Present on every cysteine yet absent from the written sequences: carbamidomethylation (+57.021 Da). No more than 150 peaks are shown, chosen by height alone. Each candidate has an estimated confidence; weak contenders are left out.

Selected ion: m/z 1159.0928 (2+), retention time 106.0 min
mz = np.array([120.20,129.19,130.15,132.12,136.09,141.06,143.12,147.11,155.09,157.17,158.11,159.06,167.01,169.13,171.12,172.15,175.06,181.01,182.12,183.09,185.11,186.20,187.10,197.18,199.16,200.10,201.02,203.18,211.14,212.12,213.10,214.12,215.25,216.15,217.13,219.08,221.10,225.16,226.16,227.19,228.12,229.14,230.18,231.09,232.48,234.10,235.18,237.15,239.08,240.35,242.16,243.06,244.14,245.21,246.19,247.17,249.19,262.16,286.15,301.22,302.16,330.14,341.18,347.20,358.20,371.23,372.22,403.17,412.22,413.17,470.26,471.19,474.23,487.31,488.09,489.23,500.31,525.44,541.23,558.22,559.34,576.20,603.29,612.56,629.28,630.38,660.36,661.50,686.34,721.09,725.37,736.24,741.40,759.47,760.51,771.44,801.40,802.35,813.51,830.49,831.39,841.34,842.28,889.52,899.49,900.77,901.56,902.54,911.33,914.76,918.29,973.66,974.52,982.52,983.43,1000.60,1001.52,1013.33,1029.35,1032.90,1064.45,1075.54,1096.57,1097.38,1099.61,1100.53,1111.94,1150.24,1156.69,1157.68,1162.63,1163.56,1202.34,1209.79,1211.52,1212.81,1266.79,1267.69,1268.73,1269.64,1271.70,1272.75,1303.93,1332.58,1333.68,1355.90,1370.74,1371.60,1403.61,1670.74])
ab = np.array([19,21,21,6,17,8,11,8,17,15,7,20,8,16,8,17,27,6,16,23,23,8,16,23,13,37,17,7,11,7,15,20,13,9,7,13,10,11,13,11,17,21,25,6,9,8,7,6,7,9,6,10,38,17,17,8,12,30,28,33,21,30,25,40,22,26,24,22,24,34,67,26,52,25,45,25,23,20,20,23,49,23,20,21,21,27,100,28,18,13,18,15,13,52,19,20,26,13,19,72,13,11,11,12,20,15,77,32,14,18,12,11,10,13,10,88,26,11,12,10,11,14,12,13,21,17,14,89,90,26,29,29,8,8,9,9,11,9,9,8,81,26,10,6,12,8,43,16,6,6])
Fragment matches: 175.06 -> y1+ +R, 262.16 -> y2+ +S, 474.23 -> y4+ +LV, 603.29 -> y5+ +E, 660.36 -> y6+ +G, 759.47 -> y7+ +V, 830.49 -> y8+ +A, 901.56 -> y9+ +A, 1000.60 -> y10+ +V, 1099.61 -> y11+ +V, 1156.69 -> y12+ +G, 1271.70 -> y13+ +D, 1370.74 -> y14+ +V, 1670.74 -> y17+ +GDQ, 200.10 -> b2+ +QA, 347.20 -> b3+ +F, 576.20 -> b6+ +TGA, 157.17 -> y1-H2O+, 244.14 -> y2-H2O+, 182.12 -> b2-H2O+, 183.09 -> b2-NH3+, 330.14 -> b3-NH3+, 487.31 -> b5-H2O+, 558.22 -> b6-H2O+, 559.34 -> b6-NH3+, 629.28 -> b7-H2O+, 630.38 -> b7-NH3+, 686.34 -> b8-H2O+, 801.40 -> b9-H2O+, 172.15 -> a2+, 1150.24 -> p-H2O++, 120.20 -> immonium F, 661.50 -> y6+ isotope, 760.51 -> y7+ isotope, 831.39 -> y8+ isotope, 902.54 -> y9+ isotope, 1001.52 -> y10+ isotope, 1100.53 -> y11+ isotope, 1157.68 -> y12+ isotope, 1272.75 -> y13+ isotope, 1371.60 -> y14+ isotope
Likeliest peptide: QAFTGAAGDQVDGVVAAVGELVSR (0.99)
Molecular formula: C99H161N29O35; Calculated monoisotopic mass: 2316.1710 Da; Precursor mass error: +0.0 ppm; Share of listed intensity explained: 48%; Bonds covered: 17 of 23; Protein's organism: Mycolicibacterium smegmatis

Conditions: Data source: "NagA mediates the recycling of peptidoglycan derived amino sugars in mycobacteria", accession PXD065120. The material is from Mycolicibacterium smegmatis. Sample conditions: material: whole cells; medium: Middlebrook 7H9; time: mid-exponential phase (OD600 0.8); genotype: nagA deletion mutant. Peptides were produced with trypsin as the protease. Measurements were performed with Orbitrap Fusion as the instrument. The fragment scans are low resolution (about ±0.5 m/z).